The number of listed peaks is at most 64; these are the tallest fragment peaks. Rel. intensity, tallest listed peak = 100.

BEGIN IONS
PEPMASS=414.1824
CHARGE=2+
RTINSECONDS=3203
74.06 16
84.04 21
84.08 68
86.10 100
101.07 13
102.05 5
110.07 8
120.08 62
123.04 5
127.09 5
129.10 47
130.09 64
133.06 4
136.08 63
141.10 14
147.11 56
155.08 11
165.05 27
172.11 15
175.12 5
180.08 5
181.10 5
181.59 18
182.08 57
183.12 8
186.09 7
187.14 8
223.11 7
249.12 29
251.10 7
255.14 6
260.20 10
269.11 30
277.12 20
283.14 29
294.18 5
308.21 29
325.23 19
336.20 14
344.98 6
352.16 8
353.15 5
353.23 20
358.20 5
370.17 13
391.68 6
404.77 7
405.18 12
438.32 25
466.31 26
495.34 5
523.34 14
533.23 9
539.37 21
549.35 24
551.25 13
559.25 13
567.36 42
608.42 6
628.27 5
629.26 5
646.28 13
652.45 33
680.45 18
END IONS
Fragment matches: immonium E-H2O = 84.04, immonium Q = 101.07, immonium E = 102.05, immonium F = 120.08, immonium Y = 136.08, y1 = 182.08, a2 = 249.12, y2-H2O = 251.10, y2 = 269.11, b2 = 277.12, int PGQ = 283.14, int PGQS = 370.17, precursor-H2O 2+ = 405.18, y5-H2O = 533.23, y5 = 551.25, b5 = 559.25, b6-H2O = 628.27, b6-NH3 = 629.26, b6 = 646.28
Ranking:
1. FEPGQSY [likely]
Observed mass: 826.350 Da

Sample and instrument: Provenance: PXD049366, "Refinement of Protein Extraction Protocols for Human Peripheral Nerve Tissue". The sample was prepared from Homo sapiens. Sample conditions: material: sural nerve tissue, fresh frozen; extract: RIPA buffer then 8 M urea, Bullet Blender; dose: 10000 µg tissue. The proteins underwent trypsin digestion. Mass spectrometer: Orbitrap Eclipse. Fragmentation method: HCD.